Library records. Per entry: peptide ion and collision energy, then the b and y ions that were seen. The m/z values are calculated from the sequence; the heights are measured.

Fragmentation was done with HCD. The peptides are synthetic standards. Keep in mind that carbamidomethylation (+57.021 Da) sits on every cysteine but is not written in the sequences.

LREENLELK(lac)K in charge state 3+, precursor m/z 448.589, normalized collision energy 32
(147.113, 283) y1
(230.660, 54) y3++
(264.642, 57) b4++
(270.192, 81) b2
(321.664, 67) b5++
(347.229, 507) y2
(351.723, 55) y5++
(378.206, 46) b6++
(399.235, 62) b3
(460.313, 791) y3
(528.278, 317) b4
(589.356, 674) y4
(599.327, 42) b9++
(615.838, 26) y9++
(642.321, 999) b5
(702.440, 116) y5
(755.405, 199) b6
(816.483, 9) y6
(884.447, 68) b7
(997.531, 24) b8

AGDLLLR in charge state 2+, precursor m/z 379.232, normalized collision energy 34
(129.066, 38) b2
(175.119, 999) y1
(244.093, 91) b3
(288.203, 979) y2
(401.287, 523) y3
(514.371, 344) y4

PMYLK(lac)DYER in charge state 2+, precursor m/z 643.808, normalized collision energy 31
(175.119, 680) y1
(229.101, 909) b2
(304.162, 61) y2
(391.688, 20) y5++
(392.164, 266) b3
(448.230, 57) y6++
(467.225, 263) y3
(529.761, 66) y7++
(582.252, 208) y4
(705.364, 7) b5
(782.368, 334) y5
(820.391, 28) b6
(895.452, 456) y6
(983.454, 11) b7
(1058.515, 999) y7
(1189.556, 339) y8

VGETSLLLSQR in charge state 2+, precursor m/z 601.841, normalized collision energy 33
(157.097, 381) b2
(175.119, 238) y1
(286.140, 216) b3
(303.178, 118) y2
(387.187, 84) b4
(390.210, 550) y3
(474.219, 33) b5
(503.294, 711) y4
(587.304, 39) b6
(616.378, 999) y5
(729.462, 535) y6
(816.494, 962) y7
(917.541, 787) y8
(1028.562, 52) b10
(1046.584, 198) y9
(1103.605, 676) y10

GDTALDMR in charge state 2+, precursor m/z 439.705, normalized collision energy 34
(173.056, 85) b2
(175.119, 225) y1
(267.639, 12) y4++
(274.103, 73) b3
(306.159, 999) y2
(345.140, 7) b4
(421.186, 226) y3
(534.270, 371) y4
(605.308, 290) y5
(706.355, 117) y6

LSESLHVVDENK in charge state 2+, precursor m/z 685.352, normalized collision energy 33
(147.113, 720) y1
(201.123, 597) b2
(261.156, 648) y2
(330.166, 102) b3
(390.198, 329) y3
(417.198, 203) b4
(420.714, 269) y7++
(477.256, 53) y8++
(505.225, 415) y4
(520.772, 170) y9++
(530.282, 50) b5
(585.293, 130) y10++
(604.294, 722) y5
(628.810, 446) y11++
(667.341, 642) b6
(703.362, 616) y6
(766.409, 539) b7
(840.421, 999) y7
(865.478, 216) b8
(953.505, 237) y8
(980.505, 337) b9
(1040.537, 403) y9
(1109.547, 216) b10
(1169.580, 241) y10
(1223.590, 118) b11
(1256.612, 115) y11

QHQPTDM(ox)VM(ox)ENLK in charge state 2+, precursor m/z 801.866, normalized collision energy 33
(147.113, 825) y1
(260.197, 338) y2
(266.125, 82) b2
(374.240, 293) y3
(503.282, 117) y4
(1100.450, 435) b9
(1229.493, 737) b10
(1343.536, 999) b11
(1456.620, 144) b12

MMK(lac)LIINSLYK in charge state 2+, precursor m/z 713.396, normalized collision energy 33
(147.113, 175) y1
(263.088, 122) b2
(310.176, 255) y2
(423.260, 66) y3
(463.204, 999) b3
(510.292, 157) y4
(576.288, 144) b4
(582.355, 62) y9++
(624.335, 383) y5
(737.419, 587) y6
(850.503, 783) y7
(963.587, 867) y8
(1163.703, 437) y9
(1294.744, 101) y10

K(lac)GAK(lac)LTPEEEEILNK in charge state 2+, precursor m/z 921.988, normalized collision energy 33
(147.113, 61) y1
(258.145, 260) b2
(261.156, 203) y2
(329.182, 999) b3
(374.240, 196) y3
(487.324, 141) y4
(529.298, 390) b4
(549.787, 9) b9++
(550.777, 12) y9++
(614.309, 14) b10++
(616.366, 92) y5
(642.382, 146) b5
(743.430, 118) b6
(745.409, 69) y6
(874.452, 55) y7
(969.525, 13) b8
(1003.494, 35) y8
(1098.568, 18) b9
(1100.547, 773) y9
(1201.595, 416) y10
(1227.610, 13) b10
(1314.679, 261) y11
(1356.653, 51) b11
(1469.737, 16) b12
(1514.795, 72) y12
(1585.832, 38) y13
(1642.853, 40) y14

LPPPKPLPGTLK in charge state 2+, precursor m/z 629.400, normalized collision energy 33
(147.113, 133) y1
(211.144, 312) b2
(260.197, 86) y2
(308.197, 28) b3
(361.245, 17) y3
(427.279, 24) y8++
(475.805, 42) y9++
(499.805, 25) b10++
(515.319, 230) y5
(524.332, 616) y10++
(533.345, 75) b5
(572.858, 552) y11++
(630.397, 530) b6
(725.456, 308) y7
(743.481, 19) b7
(853.551, 75) y8
(950.603, 350) y9
(998.603, 39) b10
(1047.656, 999) y10
(1144.709, 27) y11

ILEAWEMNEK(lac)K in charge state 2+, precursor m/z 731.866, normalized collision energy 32
(147.113, 248) y1
(227.175, 999) b2
(347.229, 375) y2
(356.218, 407) b3
(425.702, 35) y6++
(427.255, 117) b4
(476.271, 157) y3
(518.742, 30) y7++
(554.261, 27) y8++
(590.314, 278) y4
(613.334, 89) b5
(721.355, 341) y5
(742.377, 15) b6
(850.398, 515) y6
(1036.477, 589) y7
(1107.514, 588) y8
(1236.557, 542) y9
(1349.641, 162) y10

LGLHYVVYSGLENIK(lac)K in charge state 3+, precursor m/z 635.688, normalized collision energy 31
(147.113, 999) y1
(171.113, 95) b2
(347.229, 373) y2
(352.203, 75) y5++
(391.732, 82) b7++
(421.256, 27) b4
(437.256, 70) y7++
(460.313, 141) y3
(473.263, 41) b8++
(545.290, 145) b10++
(574.356, 192) y4
(584.319, 183) b5
(683.388, 268) b6
(703.398, 176) y5
(723.375, 195) b13++
(782.456, 460) b7
(811.433, 442) y13++
(896.486, 36) y15++
(960.536, 150) y8
(1089.573, 135) b10
(1123.599, 17) y9
(1331.699, 29) b12
(1445.742, 41) b13

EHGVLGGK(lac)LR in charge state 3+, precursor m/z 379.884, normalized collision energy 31
(175.119, 459) y1
(244.663, 36) y3++
(267.109, 142) b2
(288.203, 360) y2
(301.685, 72) y5++
(324.130, 133) b3
(423.199, 174) b4
(425.725, 4) b8++
(482.267, 999) b9++
(488.319, 68) y3
(536.283, 49) b5
(545.341, 169) y4
(593.304, 35) b6
(602.362, 430) y5

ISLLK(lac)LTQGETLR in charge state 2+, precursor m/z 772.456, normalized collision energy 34
(175.119, 384) y1
(201.123, 194) b2
(288.203, 137) y2
(314.207, 425) b3
(389.251, 101) y3
(427.292, 162) b4
(518.293, 33) y4
(559.314, 33) y9++
(575.315, 235) y5
(627.408, 70) b5
(703.373, 180) y6
(804.421, 751) y7
(917.505, 999) y8
(1117.621, 741) y9
(1230.705, 304) y10
(1343.789, 50) y11
(1430.821, 45) y12